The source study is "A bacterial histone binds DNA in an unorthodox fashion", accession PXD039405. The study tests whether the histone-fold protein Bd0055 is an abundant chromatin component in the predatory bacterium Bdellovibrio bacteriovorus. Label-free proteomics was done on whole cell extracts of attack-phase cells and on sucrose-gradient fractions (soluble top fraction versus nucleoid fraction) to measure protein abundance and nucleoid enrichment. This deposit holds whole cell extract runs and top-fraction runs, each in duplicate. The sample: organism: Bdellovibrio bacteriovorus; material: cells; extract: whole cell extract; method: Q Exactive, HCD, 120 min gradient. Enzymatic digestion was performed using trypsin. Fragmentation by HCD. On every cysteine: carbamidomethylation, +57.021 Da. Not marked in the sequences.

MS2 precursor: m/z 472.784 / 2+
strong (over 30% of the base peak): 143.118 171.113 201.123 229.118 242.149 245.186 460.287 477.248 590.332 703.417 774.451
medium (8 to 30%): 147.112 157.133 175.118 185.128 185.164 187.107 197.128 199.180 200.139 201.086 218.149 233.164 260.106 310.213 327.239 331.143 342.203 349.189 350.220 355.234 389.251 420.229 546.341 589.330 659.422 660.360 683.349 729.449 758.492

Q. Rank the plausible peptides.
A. GLALIGAMAK
Confidence in the match: 99%

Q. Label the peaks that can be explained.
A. 147.112: y1, 218.149: y2, 349.189: y3, 420.229: y4, 477.248: y5, 590.332: y6, 703.417: y7, 774.451: y8, 171.113: b2, 242.149: b3, 355.234: b4, 200.139: y2-H2O, 201.123: y2-NH3, 143.118: a2, 327.239: a4, 157.133: internal LA-CO, 185.128: internal LA, 260.106: internal GAM, 331.143: internal GAMA
Probable second peptide in the scan: VLHPVLVAEALTR (3+), giving 175.118: y1, 350.220: b3, 389.251: y3, 460.287: y4, 546.341: b5, 589.330: y5, 659.422: b6, 758.492: b7